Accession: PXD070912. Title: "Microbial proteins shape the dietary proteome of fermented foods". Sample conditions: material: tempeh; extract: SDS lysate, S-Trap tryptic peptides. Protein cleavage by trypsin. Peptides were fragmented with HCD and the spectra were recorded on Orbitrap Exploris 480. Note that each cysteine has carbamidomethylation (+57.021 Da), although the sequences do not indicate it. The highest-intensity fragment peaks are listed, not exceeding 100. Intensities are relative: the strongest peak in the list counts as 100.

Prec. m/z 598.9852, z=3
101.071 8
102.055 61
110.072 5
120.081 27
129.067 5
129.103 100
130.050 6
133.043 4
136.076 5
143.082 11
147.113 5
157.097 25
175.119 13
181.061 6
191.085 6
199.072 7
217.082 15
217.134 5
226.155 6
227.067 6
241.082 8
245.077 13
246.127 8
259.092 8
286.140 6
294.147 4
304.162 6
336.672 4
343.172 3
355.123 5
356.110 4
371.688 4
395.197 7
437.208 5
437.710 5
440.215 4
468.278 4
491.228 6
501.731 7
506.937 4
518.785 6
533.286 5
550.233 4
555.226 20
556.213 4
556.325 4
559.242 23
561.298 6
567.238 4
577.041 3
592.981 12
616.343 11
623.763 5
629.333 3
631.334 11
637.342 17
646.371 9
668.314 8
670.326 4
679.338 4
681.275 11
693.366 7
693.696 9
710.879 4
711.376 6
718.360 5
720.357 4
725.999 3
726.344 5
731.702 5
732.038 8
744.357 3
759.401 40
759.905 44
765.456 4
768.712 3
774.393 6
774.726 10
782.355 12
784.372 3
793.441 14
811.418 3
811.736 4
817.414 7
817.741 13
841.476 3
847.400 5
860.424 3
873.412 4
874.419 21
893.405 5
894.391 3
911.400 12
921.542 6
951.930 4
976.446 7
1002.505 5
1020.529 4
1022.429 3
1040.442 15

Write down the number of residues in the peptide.
Length: 14 residues.

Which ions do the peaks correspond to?
y1 +R 175.119 | y4 +GHV 468.278 | y5 +Y 631.334 | y6 +Q 759.401 | y7 +N[Deamidated] 874.419 | y7++ 437.710 | y8 +K 1002.505 | b4 533.286 | b5 +L 646.371 | b6 +F 793.441 | b7 +K 921.542 | b8++ +N[Deamidated] 518.785 | y6-NH3++ 371.688 | y13-NH3++ 811.418 | b5-NH3 629.333 | precursor-H2O+++ 592.981 | immonium Q 101.071 | immonium H 110.072 | immonium F 120.081 | immonium Y 136.076

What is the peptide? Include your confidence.
RFQTLFKN[Deamidated]QYGHVR
ID confidence: almost certain
Competing matches: -

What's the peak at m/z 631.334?
Ion: y5. m/z: 631.334. Corresponds to the last 5 residues (YGHVR), charge 1+.